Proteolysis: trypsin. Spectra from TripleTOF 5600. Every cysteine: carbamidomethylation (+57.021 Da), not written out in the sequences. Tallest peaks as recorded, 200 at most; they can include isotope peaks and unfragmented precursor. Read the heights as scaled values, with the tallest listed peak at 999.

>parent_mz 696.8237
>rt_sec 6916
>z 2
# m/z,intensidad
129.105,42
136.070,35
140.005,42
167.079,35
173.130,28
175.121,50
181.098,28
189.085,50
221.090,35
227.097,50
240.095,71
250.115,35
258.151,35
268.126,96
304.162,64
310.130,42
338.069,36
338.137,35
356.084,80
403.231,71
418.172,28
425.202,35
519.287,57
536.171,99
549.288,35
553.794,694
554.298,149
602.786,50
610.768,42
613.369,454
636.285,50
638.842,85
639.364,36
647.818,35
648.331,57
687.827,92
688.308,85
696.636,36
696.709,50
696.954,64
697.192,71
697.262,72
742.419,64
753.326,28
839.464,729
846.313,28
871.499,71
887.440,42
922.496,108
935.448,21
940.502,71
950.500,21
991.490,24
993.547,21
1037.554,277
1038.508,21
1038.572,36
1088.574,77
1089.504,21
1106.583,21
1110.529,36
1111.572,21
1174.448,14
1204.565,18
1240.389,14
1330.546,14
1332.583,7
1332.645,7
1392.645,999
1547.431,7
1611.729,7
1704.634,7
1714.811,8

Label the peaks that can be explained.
[(175.121, "y1 +R"), (304.162, "y2 +E"), (403.231, "y3 +V"), (613.369, "y5 +PL"), (742.419, "y6 +E"), (839.464, "y7 +P"), (940.502, "y8 +T"), (1037.554, "y9 +P"), (519.287, "y9++"), (1204.565, "y10 +S[Phospho]"), (602.786, "y10++"), (189.085, "b2 +ST"), (356.084, "b3 +S[Phospho]"), (1089.504, "b10"), (922.496, "y8-H2O"), (1106.583, "y10-H3PO4"), (553.794, "y10-H3PO4++"), (338.069, "b3-H2O"), (536.171, "b5-H2O"), (991.490, "b10-H3PO4"), (687.827, "precursor-H2O++"), (688.308, "precursor-NH3++"), (1392.645, "precursor"), (425.202, "internal-PTPE"), (554.298, "y10-H3PO4++ isotope")]

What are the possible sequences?
STS[Phospho]PTPEPLVER
P(correct): 99%

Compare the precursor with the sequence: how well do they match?
The error is -0.4 ppm relative to the theoretical m/z of 696.8240.

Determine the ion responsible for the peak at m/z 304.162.
Ion y2 is the peak at m/z 304.162: the last 2 residues (ER), charge 1+.